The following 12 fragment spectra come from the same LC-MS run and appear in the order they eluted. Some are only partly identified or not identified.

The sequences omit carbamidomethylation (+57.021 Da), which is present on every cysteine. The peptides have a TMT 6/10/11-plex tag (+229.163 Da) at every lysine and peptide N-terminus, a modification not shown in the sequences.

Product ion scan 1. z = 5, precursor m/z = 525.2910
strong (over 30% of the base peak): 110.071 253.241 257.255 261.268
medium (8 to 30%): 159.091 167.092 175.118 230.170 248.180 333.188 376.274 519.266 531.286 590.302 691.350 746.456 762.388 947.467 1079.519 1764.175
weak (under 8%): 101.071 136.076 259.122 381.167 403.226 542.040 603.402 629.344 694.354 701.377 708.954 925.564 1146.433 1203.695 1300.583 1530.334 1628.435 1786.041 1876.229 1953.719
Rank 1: LKGVVTHSSGNHGQATAWASR (90%)
Modified residues: only the fixed ones | Backbone bonds with an ion: 7 of 20 | Protein's organism: Mytilus galloprovincialis | Measured neutral mass: 2621.419 Da
Peak annotations: 110.071 imm H, 762.388 y7, 230.170 whole tag, 519.266 y4, 159.091 imm W, 691.350 y6, 175.118 y1, 333.188 y3, 947.467 y9, 590.302 y5, 101.071 imm Q

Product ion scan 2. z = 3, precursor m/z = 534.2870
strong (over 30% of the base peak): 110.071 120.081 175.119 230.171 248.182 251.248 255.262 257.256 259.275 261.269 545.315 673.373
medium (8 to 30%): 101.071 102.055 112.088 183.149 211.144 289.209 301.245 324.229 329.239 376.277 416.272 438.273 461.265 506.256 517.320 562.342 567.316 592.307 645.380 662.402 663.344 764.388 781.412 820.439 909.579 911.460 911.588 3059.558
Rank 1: VSEQFTAMFRR (99%)
Modified residues: only the fixed ones | Backbone bonds with an ion: 6 of 10 | Measured neutral mass: 1599.839 Da
Peak annotations: 120.081 imm F, 545.315 b3, 673.373 b4, 175.119 y1, 230.171 whole tag, 764.388 y6-NH3, 663.344 y5-NH3, 416.272 b2, 911.460 y7-NH3, 329.239 b1, 645.380 a4, 517.320 a3, 101.071 imm Q, 592.307 y4-NH3, 102.055 imm E, 112.088 imm R-NH3, 781.412 y6, 461.265 y3-NH3, 301.245 a1, 820.439 b5, 506.256 internal AMFR

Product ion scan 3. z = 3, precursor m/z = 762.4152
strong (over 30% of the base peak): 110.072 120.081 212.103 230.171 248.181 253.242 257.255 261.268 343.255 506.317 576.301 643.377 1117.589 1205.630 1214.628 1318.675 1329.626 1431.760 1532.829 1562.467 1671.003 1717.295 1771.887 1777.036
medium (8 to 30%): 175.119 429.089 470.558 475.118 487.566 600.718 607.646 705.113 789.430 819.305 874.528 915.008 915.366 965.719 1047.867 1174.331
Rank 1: IYHPNINSSGAICLDILR (90%)
Modified residues: only the fixed ones | Backbone bonds with an ion: 7 of 17 | Protein's organism: Mytilus galloprovincialis | Measured neutral mass: 2284.224 Da
Peak annotations: 506.317 b2, 1318.675 y12, 643.377 b3, 110.072 imm H, 1431.760 y13, 230.171 whole tag, 343.255 b1, 576.301 b8-NH3 2+, 789.430 y6, 175.119 y1

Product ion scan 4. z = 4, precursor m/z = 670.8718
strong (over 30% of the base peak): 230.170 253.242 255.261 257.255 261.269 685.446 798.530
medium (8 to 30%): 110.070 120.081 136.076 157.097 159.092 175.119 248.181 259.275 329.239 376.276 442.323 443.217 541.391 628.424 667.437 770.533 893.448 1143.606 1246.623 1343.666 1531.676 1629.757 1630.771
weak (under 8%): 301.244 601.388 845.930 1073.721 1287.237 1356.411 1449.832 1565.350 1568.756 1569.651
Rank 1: VLVSGLPPSGSWQDLKDHMR (99%)
Modified residues: only the fixed ones | Backbone bonds with an ion: 10 of 19 | Measured neutral mass: 2679.458 Da
Peak annotations: 685.446 b5, 230.170 whole tag, 798.530 b6, 770.533 a6, 541.391 b3, 442.323 b2, 628.424 b4, 329.239 b1, 110.070 imm H, 159.092 imm W, 1143.606 y7, 443.217 y3, 175.119 y1, 893.448 y13 2+, 667.437 b5-H2O, 301.244 a1

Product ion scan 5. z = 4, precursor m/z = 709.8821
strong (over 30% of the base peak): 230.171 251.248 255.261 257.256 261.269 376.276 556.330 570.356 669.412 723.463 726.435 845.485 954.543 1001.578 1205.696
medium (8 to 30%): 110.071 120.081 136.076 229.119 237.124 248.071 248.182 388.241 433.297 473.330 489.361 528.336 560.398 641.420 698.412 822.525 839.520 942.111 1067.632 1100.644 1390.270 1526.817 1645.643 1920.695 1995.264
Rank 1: TGPAIGIDLGTTYSCVGVFQHGK (99%)
Modified residues: only the fixed ones | Backbone bonds with an ion: 14 of 22 | Measured neutral mass: 2835.499 Da
Peak annotations: 556.330 b4, 726.435 b6, 954.543 b8, 230.171 whole tag, 669.412 b5, 845.485 y5, 1001.578 y7, 376.276 y1, 570.356 y3, 433.297 y2, 136.076 imm Y, 698.412 y4, 110.071 imm H, 641.420 a5, 528.336 a4, 120.081 imm F, 1100.644 y8, 839.520 b7, 388.241 b2, 229.119 internal ID, 1067.632 b9, 248.071 internal SC

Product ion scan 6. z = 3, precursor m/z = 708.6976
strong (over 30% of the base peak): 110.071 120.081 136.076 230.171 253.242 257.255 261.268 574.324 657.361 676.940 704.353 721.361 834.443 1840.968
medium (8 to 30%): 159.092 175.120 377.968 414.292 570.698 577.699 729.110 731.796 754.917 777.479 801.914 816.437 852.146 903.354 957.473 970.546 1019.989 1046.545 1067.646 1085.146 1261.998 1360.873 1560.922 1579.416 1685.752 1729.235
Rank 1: ALCM[Oxidation]LSNTTAIAEAWAR (90%)
Modified residues: oxidation on M4 | Backbone bonds with an ion: 6 of 16 | Measured neutral mass: 2123.071 Da
Peak annotations: 574.324 b3, 721.361 b4, 230.171 whole tag, 834.443 b5, 657.361 b4-CH4SO, 175.120 y1, 414.292 b2, 159.092 imm W, 816.437 y7

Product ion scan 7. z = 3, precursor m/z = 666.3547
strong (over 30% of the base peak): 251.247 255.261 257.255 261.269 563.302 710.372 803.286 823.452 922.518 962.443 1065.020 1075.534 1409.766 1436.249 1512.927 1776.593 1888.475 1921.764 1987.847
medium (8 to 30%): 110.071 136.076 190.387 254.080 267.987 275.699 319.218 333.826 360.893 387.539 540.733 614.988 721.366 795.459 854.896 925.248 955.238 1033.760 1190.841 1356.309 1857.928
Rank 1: AFDFIVIGGGSGGLACAR (90%)
Modified residues: only the fixed ones | Backbone bonds with an ion: 5 of 17 | Protein's organism: Mytilus galloprovincialis | Measured neutral mass: 1996.042 Da
Peak annotations: 823.452 b5, 710.372 b4, 962.443 y11, 563.302 b3, 922.518 b6, 1075.534 y12, 795.459 a5

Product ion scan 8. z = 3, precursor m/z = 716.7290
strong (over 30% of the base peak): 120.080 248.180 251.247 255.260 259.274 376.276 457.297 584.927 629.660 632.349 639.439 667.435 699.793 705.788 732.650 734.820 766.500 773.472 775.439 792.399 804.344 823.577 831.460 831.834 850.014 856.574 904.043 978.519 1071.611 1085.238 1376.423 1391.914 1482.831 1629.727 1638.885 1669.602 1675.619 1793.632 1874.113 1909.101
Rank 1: GGIPIVFPCFGPWDK (90%)
Modified residues: only the fixed ones | Backbone bonds with an ion: 6 of 14 | Protein's organism: Mytilus galloprovincialis | Measured neutral mass: 2147.165 Da
Peak annotations: 667.435 b5, 457.297 b3, 120.080 imm F, 766.500 b6, 639.439 a5, 978.519 y6, 376.276 y1, 831.460 y5

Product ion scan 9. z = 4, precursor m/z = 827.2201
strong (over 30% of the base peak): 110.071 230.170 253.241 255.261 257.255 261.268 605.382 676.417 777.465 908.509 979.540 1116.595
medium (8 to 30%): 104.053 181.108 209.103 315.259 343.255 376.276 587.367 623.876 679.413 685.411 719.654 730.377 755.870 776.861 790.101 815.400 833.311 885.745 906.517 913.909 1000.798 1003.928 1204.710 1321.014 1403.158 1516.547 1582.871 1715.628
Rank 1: IINDKFGIVEGLMTTVHAMTATQK (90%)
Modified residues: only the fixed ones | Backbone bonds with an ion: 10 of 23 | Measured neutral mass: 3304.851 Da
Peak annotations: 110.071 imm H, 979.540 y7, 908.509 y6, 777.465 y5, 1116.595 y8, 605.382 y3, 230.170 whole tag, 676.417 y4, 376.276 y1, 685.411 b4, 343.255 b1, 209.103 internal HA, 623.876 b7 2+, 104.053 imm M, 315.259 a1, 181.108 internal HA-CO, 587.367 y3-H2O

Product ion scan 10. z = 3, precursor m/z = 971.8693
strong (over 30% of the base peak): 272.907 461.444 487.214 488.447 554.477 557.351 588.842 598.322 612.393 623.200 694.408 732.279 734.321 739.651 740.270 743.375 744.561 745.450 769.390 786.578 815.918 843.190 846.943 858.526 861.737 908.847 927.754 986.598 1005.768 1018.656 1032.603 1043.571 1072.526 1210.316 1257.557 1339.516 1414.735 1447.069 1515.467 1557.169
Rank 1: ISFPAIQATPSFSSAFPQIFNGK (60%) / another sequence or form (40%)
Measured neutral mass: 2912.586 Da
Peak annotations: 745.450 b5, 694.408 y4, 1032.603 y7, 858.526 b6, 986.598 b7

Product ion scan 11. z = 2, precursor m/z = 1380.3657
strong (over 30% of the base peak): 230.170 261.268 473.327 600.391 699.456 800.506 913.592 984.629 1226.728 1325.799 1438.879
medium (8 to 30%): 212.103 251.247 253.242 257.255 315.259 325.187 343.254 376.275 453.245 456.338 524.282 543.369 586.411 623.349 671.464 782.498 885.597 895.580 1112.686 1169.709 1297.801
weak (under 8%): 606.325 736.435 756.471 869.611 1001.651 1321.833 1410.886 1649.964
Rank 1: LLSGVTIAQGGVLPNIQAVLLPK (99%)
Modified residues: only the fixed ones | Backbone bonds with an ion: 17 of 22 | Measured neutral mass: 2758.717 Da
Peak annotations: 473.327 y2, 800.506 b6, 1325.799 b12, 1438.879 b13, 984.629 b8, 913.592 b7, 1226.728 b11, 699.456 b5, 230.170 whole tag, 600.391 b4, 1112.686 b9, 343.254 b1, 586.411 y3, 671.464 a5, 456.338 b2, 1297.801 a12, 524.282 internal PNIQA, 325.187 internal LPN, 212.103 internal PN, 895.580 b7-H2O, 453.245 internal PNIQ, 782.498 b6-H2O, 543.369 b3, 623.349 internal PNIQAV, 1169.709 b10, 376.275 y1, 885.597 a7, 315.259 a1, 1321.833 y10, 1649.964 b15, 1410.886 a13

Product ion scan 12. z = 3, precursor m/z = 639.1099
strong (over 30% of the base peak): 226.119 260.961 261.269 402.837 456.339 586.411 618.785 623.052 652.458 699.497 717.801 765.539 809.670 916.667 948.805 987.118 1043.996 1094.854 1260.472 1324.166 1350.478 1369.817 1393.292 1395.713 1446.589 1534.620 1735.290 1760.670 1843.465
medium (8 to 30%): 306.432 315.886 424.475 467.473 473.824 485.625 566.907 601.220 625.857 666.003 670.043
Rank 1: ILPVIPQLIIPIK (90%)
Modified residues: only the fixed ones | Backbone bonds with an ion: 5 of 12 | Protein's organism: Mytilus galloprovincialis | Measured neutral mass: 1914.308 Da
Peak annotations: 586.411 y3, 765.539 b5, 652.458 b4, 456.339 b2, 699.497 y4

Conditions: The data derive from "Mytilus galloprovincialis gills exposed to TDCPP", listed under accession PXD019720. Sampled organism(s): Mytilus galloprovincialis. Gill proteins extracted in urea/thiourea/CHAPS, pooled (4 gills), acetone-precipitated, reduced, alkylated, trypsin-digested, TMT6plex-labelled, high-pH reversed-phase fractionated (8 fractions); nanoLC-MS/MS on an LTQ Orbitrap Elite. Sample conditions: run type: fraction series; material: gills; mixed conditions: control, solvent control (acetone) and TDCPP 10 µg/L at 7 and 28 days; extract: high pH reversed-phase peptide fraction; fraction: fraction 8. Proteins were proteolysed with trypsin. Acquisition was done on LTQ Orbitrap Elite.